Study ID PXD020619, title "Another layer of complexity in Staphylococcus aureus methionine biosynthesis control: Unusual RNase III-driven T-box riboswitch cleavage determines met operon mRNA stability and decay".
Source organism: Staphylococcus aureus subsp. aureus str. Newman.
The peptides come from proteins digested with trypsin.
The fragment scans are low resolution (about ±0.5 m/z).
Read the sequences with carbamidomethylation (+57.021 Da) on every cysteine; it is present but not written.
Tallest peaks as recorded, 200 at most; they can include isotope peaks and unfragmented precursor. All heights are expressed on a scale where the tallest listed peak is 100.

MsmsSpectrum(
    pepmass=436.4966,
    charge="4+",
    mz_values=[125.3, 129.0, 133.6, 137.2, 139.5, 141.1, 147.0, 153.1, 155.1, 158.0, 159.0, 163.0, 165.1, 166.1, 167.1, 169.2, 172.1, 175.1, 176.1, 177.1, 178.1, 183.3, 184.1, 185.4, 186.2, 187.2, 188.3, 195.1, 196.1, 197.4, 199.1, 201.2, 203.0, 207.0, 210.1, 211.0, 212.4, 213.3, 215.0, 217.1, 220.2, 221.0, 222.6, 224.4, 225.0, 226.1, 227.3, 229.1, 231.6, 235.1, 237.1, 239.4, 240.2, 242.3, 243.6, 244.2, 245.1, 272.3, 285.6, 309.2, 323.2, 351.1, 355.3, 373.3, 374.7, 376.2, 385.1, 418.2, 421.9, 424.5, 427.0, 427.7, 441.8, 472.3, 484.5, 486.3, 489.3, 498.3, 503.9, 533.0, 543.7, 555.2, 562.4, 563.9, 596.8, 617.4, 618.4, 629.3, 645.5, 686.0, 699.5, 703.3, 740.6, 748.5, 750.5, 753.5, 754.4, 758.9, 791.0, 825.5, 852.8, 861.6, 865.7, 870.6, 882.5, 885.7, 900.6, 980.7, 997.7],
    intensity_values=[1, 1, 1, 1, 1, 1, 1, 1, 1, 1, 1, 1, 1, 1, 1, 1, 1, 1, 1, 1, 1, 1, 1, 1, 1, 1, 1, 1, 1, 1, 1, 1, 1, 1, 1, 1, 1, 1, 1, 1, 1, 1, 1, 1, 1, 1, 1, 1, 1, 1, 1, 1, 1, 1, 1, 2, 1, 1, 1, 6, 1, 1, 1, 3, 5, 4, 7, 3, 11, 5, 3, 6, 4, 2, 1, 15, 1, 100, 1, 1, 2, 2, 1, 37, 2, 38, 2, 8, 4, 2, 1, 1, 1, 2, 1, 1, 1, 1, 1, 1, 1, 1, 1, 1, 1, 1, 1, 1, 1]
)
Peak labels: [(244.2, "y2"), (309.2, "y5(2+)"), (373.3, "y3"), (374.7, "y6(2+)"), (376.2, "b9(3+)"), (441.8, "b7(2+)"), (486.3, "y4"), (498.3, "b8(2+)"), (563.9, "b9(2+)"), (617.4, "y5"), (618.4, "y5 M+1"), (629.3, "b10(2+)"), (686.0, "b11(2+)"), (748.5, "y6")]
Possible sequences:
1. KRNEILQLMMLEPK - 99%
Theoretical neutral mass: 1741.9583 Da
Error: -0.6 ppm
Share of listed intensity explained: 76%
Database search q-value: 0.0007
Protein match: FeS assembly ATPase SufC (sufC, A0A0H3K7Q2)
Taxon: Staphylococcus aureus
Neutral mass: 1741.957 Da
Stretches of unproven order: K1-Q7, P13-K14